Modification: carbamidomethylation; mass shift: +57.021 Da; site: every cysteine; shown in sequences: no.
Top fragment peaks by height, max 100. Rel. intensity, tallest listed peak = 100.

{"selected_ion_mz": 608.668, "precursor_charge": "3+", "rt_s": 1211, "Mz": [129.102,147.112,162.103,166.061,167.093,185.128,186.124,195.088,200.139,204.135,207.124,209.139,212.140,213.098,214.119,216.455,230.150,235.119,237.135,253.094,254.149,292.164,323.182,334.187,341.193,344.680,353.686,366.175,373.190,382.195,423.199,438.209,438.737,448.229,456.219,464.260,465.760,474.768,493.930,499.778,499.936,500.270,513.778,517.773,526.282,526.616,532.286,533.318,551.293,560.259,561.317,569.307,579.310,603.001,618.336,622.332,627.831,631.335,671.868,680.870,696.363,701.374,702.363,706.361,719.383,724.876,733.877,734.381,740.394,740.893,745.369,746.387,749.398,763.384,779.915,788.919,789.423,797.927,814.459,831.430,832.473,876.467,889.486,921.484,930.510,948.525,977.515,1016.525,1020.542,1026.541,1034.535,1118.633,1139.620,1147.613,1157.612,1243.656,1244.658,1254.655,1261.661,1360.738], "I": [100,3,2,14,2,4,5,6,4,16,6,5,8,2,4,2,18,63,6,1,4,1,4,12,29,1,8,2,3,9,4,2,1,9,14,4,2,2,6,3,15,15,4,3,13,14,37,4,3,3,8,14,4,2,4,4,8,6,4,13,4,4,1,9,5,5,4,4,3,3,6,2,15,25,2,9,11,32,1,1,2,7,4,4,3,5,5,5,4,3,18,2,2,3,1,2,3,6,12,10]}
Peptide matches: {"TKPHVNIGTIGHIDHGK": 0.99}
PTMs: none; Formula: C80H130N26O23; Calculated monoisotopic mass: 1822.9802 Da; Matched intensity: 81%; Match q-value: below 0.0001; From protein: Elongation factor Tu (tuf, Q0RRS3); Position in protein: 9-25; Protein's organism: Frankia alni; Residues the ladder does not order: T1-K2
Fragment assignments: y1-H2O (129.102); internal PH (235.119); y15^3 (532.286); y15^2 (797.927); y3 (341.193); y7 (763.384); y10 (1034.535); b2 (230.150); y2 (204.135); y14^3 13C (500.270); y14^3 (499.936); y14^2 (749.398); y4 (456.219); y5 (569.307); y13^2 (680.870); y12 (1261.661); internal PHV (334.187); y15-H2O^2 13C (789.423); y13 (1360.738); y6 (706.361); internal PHVN (448.229); y7^2 (382.195); y15-H2O^2 (788.919); b2-H2O (212.140); internal PHVNI (561.317); y6^2 (353.686); y8 (876.467); internal GH (195.088); y12^2 (631.335); internal PH-CO (207.124); y7-H2O (745.369); internal HV (237.135); b9 (948.525); y10-H2O (1016.525); internal HV-CO (209.139); y9 (977.515); y2-H2O (186.124); b4 (464.260); internal VN (214.119); y13-H2O^2 (671.868); y12-H2O^2 (622.332); internal PHVNIG (618.336); internal GHID (423.199); y3-H2O (323.182); b9-H2O (930.510); y7-H2O^2 (373.190); y11 (1147.613); y14-H2O^2 13C (740.893); y1 (147.112); y14-H2O^2 (740.394); y10^2 (517.773); y5-H2O (551.293); internal HID (366.175); y12-H2O (1243.656); y4-H2O (438.209); b11 (1118.633); b9^2 (474.768); internal GH-CO (167.093); b9-H2O^2 (465.760); y6-H2O^2 (344.680); internal DH (253.094); y8^2 (438.737)

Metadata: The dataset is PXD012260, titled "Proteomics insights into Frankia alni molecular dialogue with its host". The sample was obtained from Frankia alni ACN14a. Sample conditions: strain: ACN14a. Protease used: trypsin. The experiment used Q Exactive as its mass spectrometer.